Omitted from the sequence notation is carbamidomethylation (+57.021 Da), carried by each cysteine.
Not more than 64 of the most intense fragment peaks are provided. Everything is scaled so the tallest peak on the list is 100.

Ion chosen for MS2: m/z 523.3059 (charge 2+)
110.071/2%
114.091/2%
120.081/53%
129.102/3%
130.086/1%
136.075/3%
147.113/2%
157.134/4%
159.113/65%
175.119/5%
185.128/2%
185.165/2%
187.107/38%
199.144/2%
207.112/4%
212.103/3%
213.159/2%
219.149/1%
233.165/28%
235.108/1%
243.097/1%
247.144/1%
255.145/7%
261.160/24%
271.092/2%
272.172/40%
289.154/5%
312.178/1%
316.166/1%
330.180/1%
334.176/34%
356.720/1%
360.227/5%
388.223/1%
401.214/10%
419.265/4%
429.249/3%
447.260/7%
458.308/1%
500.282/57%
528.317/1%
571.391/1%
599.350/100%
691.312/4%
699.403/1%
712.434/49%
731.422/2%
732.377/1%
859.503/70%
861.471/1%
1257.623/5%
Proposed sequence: SVFLVVEPR, probability 99%
Modified residues: none; Chemical formula: C49H80N12O13; Intensity explained: 92%; Bond coverage: 7 of 8; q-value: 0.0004; Residues the ladder does not order: S1-V2
Assigned peaks:
120.081	imm. F
159.113	a2
175.119	y1
185.165	internal LV-CO
187.107	b2
199.144	internal VV
213.159	internal LV
219.149	internal VF-CO
233.165	internal FL-CO
247.144	internal VF
255.145	y2-NH3
261.160	internal FL
272.172	y2
316.166	b3-H2O
334.176	b3
356.720	y6^2
360.227	internal VFL
401.214	y3
419.265	a4
429.249	b4-H2O
447.260	b4
500.282	y4
528.317	b5-H2O
599.350	y5
712.434	y6
859.503	y7

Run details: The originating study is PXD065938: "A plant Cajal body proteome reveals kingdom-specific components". Sample species: Nicotiana benthamiana. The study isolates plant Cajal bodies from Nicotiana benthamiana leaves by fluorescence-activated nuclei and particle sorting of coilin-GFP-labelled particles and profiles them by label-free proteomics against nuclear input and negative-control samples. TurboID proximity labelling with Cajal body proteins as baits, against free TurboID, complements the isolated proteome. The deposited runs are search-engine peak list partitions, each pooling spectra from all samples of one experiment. Conditions of this sample: material: leaf nuclear fractions and isolated Cajal bodies; extract: fluorescence-activated sorted nuclei and particles, crosslink reversed; method: label-free, Orbitrap Exploris 480, top20 HCD; pooled peak list. The protease here was trypsin. Processing: isotope clusters collapsed and converted to charge 1; other peaks left as measured.